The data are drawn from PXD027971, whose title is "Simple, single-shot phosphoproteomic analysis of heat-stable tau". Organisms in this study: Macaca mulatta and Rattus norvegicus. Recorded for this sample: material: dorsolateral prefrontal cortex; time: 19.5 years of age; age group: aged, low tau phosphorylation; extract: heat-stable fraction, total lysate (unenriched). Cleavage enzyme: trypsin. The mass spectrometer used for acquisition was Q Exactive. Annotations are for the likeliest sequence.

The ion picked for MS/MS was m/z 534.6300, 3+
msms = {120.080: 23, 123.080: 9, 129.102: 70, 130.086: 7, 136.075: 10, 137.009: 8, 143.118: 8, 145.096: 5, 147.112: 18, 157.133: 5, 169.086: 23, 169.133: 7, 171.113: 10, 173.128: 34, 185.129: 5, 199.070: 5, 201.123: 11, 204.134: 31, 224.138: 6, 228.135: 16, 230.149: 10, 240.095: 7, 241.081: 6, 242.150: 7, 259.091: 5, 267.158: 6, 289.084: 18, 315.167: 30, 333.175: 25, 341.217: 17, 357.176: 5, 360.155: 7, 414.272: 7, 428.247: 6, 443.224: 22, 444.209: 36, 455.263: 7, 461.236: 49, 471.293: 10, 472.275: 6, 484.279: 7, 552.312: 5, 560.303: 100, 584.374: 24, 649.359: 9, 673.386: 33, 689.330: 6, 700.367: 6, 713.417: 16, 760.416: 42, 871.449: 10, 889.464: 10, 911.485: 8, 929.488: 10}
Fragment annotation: 147.112 y1+; 204.134 y2+; 333.175 y3+; 461.236 y4+; 560.303 y5+; 673.386 y6+; 760.416 y7+; 889.464 y8+; 230.149 b2+; 414.272 b4+; 471.293 b5+; 584.374 b6+; 713.417 b7+; 929.488 b9+; 129.102 y1-H2O+; 130.086 y1-NH3+; 315.167 y3-H2O+; 443.224 y4-H2O+; 444.209 y4-NH3+; 871.449 y8-H2O+; 911.485 b9-H2O+; 143.118 int LG-CO; 157.133 int AL-CO; 171.113 int LG; 173.128 int SL-CO; 185.129 int AL; 201.123 int SL; 228.135 int VQ; 241.081 int EE-H2O; 242.150 int ALG; 259.091 int EE; 341.217 int LVQ; 357.176 int VQE; 428.247 int SLVQ
Potential peptides:
* TKALGLEESLVQEGK - near certain, 99%
Modified residues: none
Calculated monoisotopic mass: 1600.8672 Da
Share of listed intensity explained: 80%
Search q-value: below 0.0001
Observed mass: 1600.868 Da
Order not fixed by the main ion series: T1-K2, A3-L4